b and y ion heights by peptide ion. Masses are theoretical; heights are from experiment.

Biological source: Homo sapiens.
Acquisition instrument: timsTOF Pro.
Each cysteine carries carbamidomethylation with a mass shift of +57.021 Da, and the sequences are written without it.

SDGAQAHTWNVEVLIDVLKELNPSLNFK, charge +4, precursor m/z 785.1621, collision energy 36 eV
<peaks>
[408.224] 44 [y3+]
[530.221] 45 [b6+]
[534.728] 84 [b10++]
[584.263] 51 [b11++]
[648.784] 63 [b12++]
[698.318] 77 [b13++]
[701.409] 54 [y12++]
[705.393] 31 [y6+]
[815.464] 61 [y14++]
[819.436] 53 [y7+]
[872.006] 52 [y15++]
[986.062] 100 [y17++]
[1035.596] 39 [y18++]
[1061.563] 25 [y9+]
[1296.560] 30 [b12+]
</peaks>

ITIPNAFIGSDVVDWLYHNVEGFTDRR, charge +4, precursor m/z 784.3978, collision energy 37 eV
<peaks>
[331.220] 43 [y2+]
[615.802] 76 [y10++]
[697.334] 16 [y11++]
[751.385] 59 [y6+]
[753.876] 57 [y12++]
[757.424] 84 [b7+]
[846.916] 100 [y13++]
[904.429] 74 [y14++]
[927.530] 16 [b9+]
[953.963] 57 [y15++]
[1003.498] 55 [y16++]
[1014.562] 35 [b10+]
[1104.527] 14 [y18++]
[1133.038] 65 [y19++]
[1189.580] 57 [y20++]
[1263.114] 32 [y21++]
[1393.661] 60 [y11+]
</peaks>

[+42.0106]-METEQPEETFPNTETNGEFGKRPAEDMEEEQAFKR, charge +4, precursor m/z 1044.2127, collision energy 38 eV
<peaks>
[303.101] 100 [b2+]
[404.149] 74 [b3+]
[450.282] 8 [y3+]
[533.191] 61 [b4+]
[661.250] 29 [b5+]
[1016.388] 59 [b8+]
[1034.500] 96 [y17++]
[1455.670] 50 [y25++]
</peaks>